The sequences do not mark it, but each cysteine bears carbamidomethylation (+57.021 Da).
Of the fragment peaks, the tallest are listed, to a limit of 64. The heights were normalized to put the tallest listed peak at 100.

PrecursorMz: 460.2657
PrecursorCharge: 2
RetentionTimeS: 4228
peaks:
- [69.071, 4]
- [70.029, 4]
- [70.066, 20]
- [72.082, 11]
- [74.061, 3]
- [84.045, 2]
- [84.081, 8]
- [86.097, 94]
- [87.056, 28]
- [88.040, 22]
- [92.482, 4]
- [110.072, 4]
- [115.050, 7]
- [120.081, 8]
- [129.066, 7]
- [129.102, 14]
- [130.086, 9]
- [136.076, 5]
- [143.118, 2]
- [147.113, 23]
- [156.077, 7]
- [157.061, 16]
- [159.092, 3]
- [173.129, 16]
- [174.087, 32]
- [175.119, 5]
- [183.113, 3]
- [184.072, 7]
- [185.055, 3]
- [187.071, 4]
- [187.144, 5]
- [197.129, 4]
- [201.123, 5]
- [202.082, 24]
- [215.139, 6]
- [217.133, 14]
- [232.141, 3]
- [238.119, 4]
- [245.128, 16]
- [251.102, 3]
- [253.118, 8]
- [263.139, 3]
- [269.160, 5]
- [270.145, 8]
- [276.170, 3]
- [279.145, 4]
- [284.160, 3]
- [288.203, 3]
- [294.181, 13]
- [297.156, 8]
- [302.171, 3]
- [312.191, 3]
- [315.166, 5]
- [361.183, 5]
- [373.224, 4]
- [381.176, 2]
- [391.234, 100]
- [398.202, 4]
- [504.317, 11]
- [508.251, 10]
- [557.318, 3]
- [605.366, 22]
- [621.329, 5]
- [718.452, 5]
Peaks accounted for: 147.113 y1 +K, 294.181 y2 +F, 391.234 y3 +P, 504.317 y4 +I, 605.366 y5 +T, 718.452 y6 +I, 202.082 b2 +NS, 315.166 b3 +I, 129.102 y1-H2O, 130.086 y1-NH3, 276.170 y2-H2O, 373.224 y3-H2O, 184.072 b2-H2O, 185.055 b2-NH3, 297.156 b3-H2O, 398.202 b4-H2O, 87.056 a1, 174.087 a2, 173.129 internal SI-CO, 183.113 internal SI-H2O, 187.144 internal IT-CO, 197.129 internal IT-H2O, 201.123 internal SI, 215.139 internal IT, 217.133 internal PF-CO, 245.128 internal PF, 284.160 internal SIT-H2O, 302.171 internal SIT, 312.191 internal TIP, 70.066 imm. P, 74.061 imm. T, 84.081 imm. K-NH3, 86.097 imm. L/I, 120.081 imm. F
ID: NSITIPFK (prob. 99%)
PTMs: none
Molecular formula: C43H70N10O12
Calculated mass: 918.5175 Da
Matched intensity: 75%
Bonds covered: 6 of 7
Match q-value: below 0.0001
Residues whose order the peaks leave open: N1-S2

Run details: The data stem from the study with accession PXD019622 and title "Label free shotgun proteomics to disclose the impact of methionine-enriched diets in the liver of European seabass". Taxonomy: Dicentrarchus labrax. The enzyme used for digestion was trypsin. Acquired on Q Exactive.